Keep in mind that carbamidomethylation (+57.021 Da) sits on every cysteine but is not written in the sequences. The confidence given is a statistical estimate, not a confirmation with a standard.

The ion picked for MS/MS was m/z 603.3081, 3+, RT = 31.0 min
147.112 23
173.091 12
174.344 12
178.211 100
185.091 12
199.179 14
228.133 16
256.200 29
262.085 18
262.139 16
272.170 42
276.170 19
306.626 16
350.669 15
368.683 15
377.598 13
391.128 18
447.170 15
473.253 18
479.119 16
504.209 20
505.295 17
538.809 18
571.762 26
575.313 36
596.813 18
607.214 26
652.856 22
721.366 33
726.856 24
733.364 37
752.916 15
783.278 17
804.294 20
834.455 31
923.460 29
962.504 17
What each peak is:
ion	m/z
y1 +K	147.112
y4 +ETK	505.295
y6 +TD	721.366
y7 +L	834.455
y8 +Q	962.504
y11^2+ +LTQ	652.856
b2 +M[+15.9949]N	262.085
b3 +E	391.128
b4 +L	504.209
y8-17^2+	473.253
internal TDET	447.170
Ranking: {"M[+15.9949]NELLTQQLTDETKK": "99%"}
Mods: oxidation on M1
Elemental formula: C75H130N20O29S
Theoretical neutral mass: 1806.9033 Da
Precursor mass error: -0.5 ppm
Cleavages seen: 8 of 14
Taxon: Mycolicibacterium smegmatis
Precursor neutral mass: 1806.902 Da

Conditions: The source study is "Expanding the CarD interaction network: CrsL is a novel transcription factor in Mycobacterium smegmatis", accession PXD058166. The specimen is from Mycolicibacterium smegmatis. Sample conditions: material: cells; genotype: ApeB-FLAG; treatment: anhydrotetracycline induction; dose: 10 ng/mL anhydrotetracycline; time: stationary phase (24 h); medium: Middlebrook 7H9 with 0.2% glycerol and 0.05% Tween 80; extract: anti-FLAG immunoprecipitation eluate. Protease used: trypsin. Mass spectrometer Orbitrap Fusion Lumos, fragmentation HCD.